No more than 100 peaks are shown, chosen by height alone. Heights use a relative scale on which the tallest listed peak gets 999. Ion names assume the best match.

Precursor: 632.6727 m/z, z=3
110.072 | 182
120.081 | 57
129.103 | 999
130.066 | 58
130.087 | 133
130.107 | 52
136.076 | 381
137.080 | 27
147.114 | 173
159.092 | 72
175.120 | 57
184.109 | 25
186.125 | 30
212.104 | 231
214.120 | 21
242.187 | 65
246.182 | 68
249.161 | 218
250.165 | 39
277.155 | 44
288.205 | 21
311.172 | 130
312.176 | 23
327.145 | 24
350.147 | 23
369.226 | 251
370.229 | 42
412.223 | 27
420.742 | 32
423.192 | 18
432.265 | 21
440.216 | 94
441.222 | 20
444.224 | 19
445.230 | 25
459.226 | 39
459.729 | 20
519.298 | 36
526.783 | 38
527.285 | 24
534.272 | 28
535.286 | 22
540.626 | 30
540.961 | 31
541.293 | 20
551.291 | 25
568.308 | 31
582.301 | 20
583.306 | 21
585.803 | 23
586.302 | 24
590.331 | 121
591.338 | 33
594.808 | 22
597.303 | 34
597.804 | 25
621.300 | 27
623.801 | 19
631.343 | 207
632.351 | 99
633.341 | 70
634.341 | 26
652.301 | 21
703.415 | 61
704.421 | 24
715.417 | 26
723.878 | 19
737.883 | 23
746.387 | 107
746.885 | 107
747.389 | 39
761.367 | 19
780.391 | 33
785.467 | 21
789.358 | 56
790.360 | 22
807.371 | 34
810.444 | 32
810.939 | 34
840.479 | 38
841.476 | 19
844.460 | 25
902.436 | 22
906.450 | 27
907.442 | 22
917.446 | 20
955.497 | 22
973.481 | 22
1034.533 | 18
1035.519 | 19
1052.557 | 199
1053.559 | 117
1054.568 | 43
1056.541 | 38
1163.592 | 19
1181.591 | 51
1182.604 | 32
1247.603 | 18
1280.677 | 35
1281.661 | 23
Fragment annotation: 110.072: imm. H | 129.103: y1-18 | 130.087: y1-17 | 130.107: y1-18+i | 136.076: imm. Y | 137.080: imm. Y+i | 147.114: y1 | 159.092: imm. W | 184.109: PN-28 internal | 186.125: NV-28 internal | 212.104: PN internal | 214.120: NV internal | 242.187: LK internal | 246.182: y2 | 249.161: a2 | 250.165: a2+i | 277.155: b2 | 311.172: PNV internal | 312.176: PNV internal+i | 350.147: PDH internal | 412.223: y7-17^2 | 420.742: y7^2 | 432.265: y3 | 440.216: PNVE internal | 441.222: PNVE internal+i | 444.224: ASWV internal | 519.298: y4 | 526.783: y9^2 | 527.285: y9^2+i | 534.272: PDHIA internal | 540.626: y14^3 | 540.961: y14^3+i | 541.293: y14^3+2i | 582.301: y10-18^2 | 590.331: y5 | 591.338: y5+i | 597.303: b10^2 | 597.804: b10^2+i | 621.300: PDHIAS internal | 652.301: PNVEPD internal | 703.415: y6 | 704.421: y6+i | 715.417: b6 | 723.878: b13-18^2 | 737.883: y13-17^2 | 746.387: y13^2 | 746.885: y13^2+i | 747.389: y13^2+2i | 810.444: y14^2 | 810.939: y14^2+i | 840.479: y7 | 841.476: y7+i | 844.460: b7 | 955.497: y8 | 1034.533: y9-18 | 1035.519: y9-17 | 1052.557: y9 | 1053.559: y9+i | 1054.568: y9+2i | 1056.541: b9 | 1163.592: y10-18 | 1181.591: y10 | 1182.604: y10+i | 1280.677: y11
ID: YLKPNVEPDHIASWVK
ID confidence: near certain
Molecular formula: C89H134N22O24 | Calculated monoisotopic mass: 1894.9941 Da | Intensity explained: 76% | Bond coverage: 13 of 15 | Precursor neutral mass: 1894.996 Da

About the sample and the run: Digested with trypsin. The fragmentation method was HCD.